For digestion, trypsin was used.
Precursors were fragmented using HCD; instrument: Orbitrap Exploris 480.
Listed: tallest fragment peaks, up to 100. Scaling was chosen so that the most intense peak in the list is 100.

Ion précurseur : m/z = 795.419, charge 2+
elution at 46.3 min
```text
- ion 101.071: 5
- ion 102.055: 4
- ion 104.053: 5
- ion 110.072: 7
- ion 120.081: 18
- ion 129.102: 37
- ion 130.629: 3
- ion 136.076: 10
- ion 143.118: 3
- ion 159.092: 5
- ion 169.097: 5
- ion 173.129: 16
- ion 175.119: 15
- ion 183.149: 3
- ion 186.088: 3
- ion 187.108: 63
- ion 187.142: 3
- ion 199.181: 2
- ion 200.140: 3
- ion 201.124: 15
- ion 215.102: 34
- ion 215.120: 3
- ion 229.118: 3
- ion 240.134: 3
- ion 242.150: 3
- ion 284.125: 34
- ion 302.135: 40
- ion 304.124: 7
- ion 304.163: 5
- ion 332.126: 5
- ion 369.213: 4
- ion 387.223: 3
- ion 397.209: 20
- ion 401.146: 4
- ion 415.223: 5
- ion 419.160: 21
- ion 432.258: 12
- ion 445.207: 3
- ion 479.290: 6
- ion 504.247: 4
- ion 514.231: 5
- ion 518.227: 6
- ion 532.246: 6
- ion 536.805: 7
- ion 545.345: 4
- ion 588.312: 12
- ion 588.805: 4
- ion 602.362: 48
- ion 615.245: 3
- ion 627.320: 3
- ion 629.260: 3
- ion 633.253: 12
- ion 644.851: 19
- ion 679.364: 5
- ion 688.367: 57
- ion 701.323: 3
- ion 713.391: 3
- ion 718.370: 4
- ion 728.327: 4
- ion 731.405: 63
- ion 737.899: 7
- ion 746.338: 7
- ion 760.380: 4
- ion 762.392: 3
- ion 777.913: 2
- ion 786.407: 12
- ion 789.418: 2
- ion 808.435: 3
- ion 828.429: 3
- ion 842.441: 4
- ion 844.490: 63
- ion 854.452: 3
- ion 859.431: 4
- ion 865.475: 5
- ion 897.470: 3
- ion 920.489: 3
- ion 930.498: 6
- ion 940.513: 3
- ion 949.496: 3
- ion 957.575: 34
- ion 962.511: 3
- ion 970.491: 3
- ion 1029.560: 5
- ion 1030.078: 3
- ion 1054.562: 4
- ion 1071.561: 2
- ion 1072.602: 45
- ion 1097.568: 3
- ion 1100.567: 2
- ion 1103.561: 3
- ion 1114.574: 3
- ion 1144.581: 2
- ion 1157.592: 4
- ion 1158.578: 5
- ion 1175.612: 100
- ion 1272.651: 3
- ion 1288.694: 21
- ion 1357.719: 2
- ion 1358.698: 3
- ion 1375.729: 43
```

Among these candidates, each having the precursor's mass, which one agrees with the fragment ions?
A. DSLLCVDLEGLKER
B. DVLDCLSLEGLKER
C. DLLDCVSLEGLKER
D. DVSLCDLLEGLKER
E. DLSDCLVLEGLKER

Option D: DVSLCDLLEGLKER.

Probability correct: 99%
Peak assignments: imm(E) (102.055), internal SL-CO (173.129), y1 (175.119), a2 (187.108), internal SL (201.124), b2 (215.102), internal DL (229.118), b3-H2O (284.125), b3 (302.135), y2 (304.163), internal LCD (332.126), a4 (387.223), b4-H2O (397.209), b4 (415.223), internal SLCD (419.160), y3 (432.258), y8²⁺ (479.290), b5 (518.227), y9²⁺ (536.805), y4 (545.345), y10²⁺ (588.312), y5 (602.362), b6-H2O (615.245), b6 (633.253), y11²⁺ (644.851), y12-H2O²⁺ (679.364), y12²⁺ (688.367), y6-H2O (713.391), b7-H2O (728.327), y6 (731.405), y13²⁺ (737.899), b7 (746.338), precursor-H2O²⁺ (786.407), y7 (844.490), b8 (859.431), y8 (957.575), y9 (1072.602), y10-H2O (1157.592), b11 (1158.578), y10 (1175.612), y11 (1288.694), y12-H2O (1357.719), y12-NH3 (1358.698), y12 (1375.729)